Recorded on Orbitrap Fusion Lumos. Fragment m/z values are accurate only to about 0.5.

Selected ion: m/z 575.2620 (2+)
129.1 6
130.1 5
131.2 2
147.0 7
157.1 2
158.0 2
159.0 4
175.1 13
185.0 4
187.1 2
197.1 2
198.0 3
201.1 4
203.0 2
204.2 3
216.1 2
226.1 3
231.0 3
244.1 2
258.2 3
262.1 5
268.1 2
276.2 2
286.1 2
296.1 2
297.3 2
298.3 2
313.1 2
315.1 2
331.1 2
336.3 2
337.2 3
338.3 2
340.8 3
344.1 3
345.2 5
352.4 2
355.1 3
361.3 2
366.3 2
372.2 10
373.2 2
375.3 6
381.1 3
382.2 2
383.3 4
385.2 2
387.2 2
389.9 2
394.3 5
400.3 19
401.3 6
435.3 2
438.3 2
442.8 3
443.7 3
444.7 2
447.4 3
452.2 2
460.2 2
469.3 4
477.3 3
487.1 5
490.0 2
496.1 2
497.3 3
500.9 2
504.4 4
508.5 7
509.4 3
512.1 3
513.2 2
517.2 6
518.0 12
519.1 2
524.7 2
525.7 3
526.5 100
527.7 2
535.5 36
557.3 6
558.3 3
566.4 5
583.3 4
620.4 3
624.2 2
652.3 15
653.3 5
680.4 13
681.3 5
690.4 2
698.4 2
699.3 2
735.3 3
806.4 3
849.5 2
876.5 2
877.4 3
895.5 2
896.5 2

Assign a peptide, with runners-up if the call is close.
GTGRPNS[Phospho]PQR (0.99)

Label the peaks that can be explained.
159.0: b2
175.1: y1
198.0: b3-H2O
216.1: b3
355.1: b4-NH3
372.2: b4
373.2: b4 isotope
400.3: y3
401.3: y3 isotope
526.5: p-H3PO4 2+
652.3: b7-H3PO4
653.3: b7-H3PO4 isotope
680.4: y6-H3PO4
877.4: b9-H3PO4

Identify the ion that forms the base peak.
m/z 526.5: p-H3PO4 2+, the whole peptide after loss of phosphoric acid.

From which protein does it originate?
CD2 antigen cytoplasmic tail-binding protein 2 (Cd2bp2, Q9CWK3), residues 190 to 199.

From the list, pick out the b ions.
b2, b3 and b4.

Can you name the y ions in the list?
y1 and y3.